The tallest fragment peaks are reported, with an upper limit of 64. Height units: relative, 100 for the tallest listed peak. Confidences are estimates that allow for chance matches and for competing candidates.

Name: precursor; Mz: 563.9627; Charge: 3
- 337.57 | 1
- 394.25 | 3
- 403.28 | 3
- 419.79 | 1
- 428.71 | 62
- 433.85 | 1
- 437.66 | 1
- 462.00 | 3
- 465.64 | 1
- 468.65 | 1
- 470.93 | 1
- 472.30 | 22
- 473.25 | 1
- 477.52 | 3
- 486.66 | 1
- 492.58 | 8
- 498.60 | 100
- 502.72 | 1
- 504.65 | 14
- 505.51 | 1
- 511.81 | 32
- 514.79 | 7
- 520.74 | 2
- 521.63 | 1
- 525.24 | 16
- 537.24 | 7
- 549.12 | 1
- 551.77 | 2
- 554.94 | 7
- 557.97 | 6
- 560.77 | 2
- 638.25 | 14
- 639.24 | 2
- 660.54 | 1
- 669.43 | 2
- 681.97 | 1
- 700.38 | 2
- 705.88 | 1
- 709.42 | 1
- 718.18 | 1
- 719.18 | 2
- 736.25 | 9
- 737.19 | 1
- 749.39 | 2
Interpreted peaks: y4 472.30, y6 +PS(+79.97) 736.25, b3++ +(+229.16)-SK(+229.16)L 394.25, y7-H3PO4++ 403.28, b4-H3PO4++ 428.71, b5-H3PO4++ 477.52, b9-H2O++ 749.39, y6-H3PO4 or y9-H3PO4++ 638.25, y4 M+1 473.25, y6 M+1 737.19
Putative peptide: (+229.16)-SK(+229.16)LS(+79.97)PS(+79.97)PSLR (confidence 90%)
Modified residues: a TMT 6/10/11-plex tag on the N-terminus, a TMT 6/10/11-plex tag on K2, phosphorylation on S4 and phosphorylation on S6
Chemical formula: C62[13C]8H124N16[15N]2O25P2
Theoretical neutral mass: 1688.8669 Da
Share of listed intensity explained: 34%
From protein: Zinc finger CCCH domain-containing protein 13 (ZC3H13, Q5T200)
Species: Homo sapiens
Neutral mass: 1688.866 Da
Order not shown by the fragments: S1-L3, P5-S6, P7-R10

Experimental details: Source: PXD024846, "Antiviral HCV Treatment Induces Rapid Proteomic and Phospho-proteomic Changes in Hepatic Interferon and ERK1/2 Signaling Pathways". Sampled organism(s): Homo sapiens. Conditions of this sample: material: liver biopsy; clinical group: chronic hepatitis C virus infection; treatment: before and after direct-acting antiviral therapy mixed in TMT plex. Mass spectrometer: Orbitrap Fusion. Low-resolution MS/MS; allow 0.5 m/z on fragment masses.